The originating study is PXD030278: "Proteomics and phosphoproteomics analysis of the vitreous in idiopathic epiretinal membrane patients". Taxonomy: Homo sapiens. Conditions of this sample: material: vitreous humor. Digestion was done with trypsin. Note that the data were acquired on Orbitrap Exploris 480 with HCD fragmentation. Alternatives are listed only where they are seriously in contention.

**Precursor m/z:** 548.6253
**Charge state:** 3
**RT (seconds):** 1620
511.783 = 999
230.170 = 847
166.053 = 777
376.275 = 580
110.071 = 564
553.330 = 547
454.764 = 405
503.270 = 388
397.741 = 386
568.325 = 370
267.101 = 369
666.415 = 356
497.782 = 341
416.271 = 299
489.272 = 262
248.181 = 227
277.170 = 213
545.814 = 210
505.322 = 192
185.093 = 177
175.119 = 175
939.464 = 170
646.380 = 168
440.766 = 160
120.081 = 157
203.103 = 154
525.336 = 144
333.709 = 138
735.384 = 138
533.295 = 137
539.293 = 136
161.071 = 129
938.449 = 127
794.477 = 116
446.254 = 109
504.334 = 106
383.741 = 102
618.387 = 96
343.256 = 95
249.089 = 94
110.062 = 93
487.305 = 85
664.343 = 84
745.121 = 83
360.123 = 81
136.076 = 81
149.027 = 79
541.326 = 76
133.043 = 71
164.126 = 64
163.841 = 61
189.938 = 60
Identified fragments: y1 (166.053); y2 (267.101); y11^2+ (664.343); b2 (416.271); b3 (553.330); b3^2+ (277.170); b4 (666.415); b4^2+ (333.709); b5 (794.477); b5^2+ (397.741); b6^2+ (454.764); b7^2+ (511.783); b8^2+ (568.325); y2-64 (203.103); y2-18 (249.089); b7-17^2+ (503.270); a3 (525.336); immonium H (110.071); whole tag (230.170)
Peptide call: [TMT6plex]-SVHLQNNLIETM[Oxidation]
Confidence: 99%
Modified residues: a TMT 6/10/11-plex tag on the N-terminus and oxidation on M12 | Molecular formula: C67[13C]4H119N18[15N]O23S | Precursor error: -0.7 ppm | Explained intensity: 60%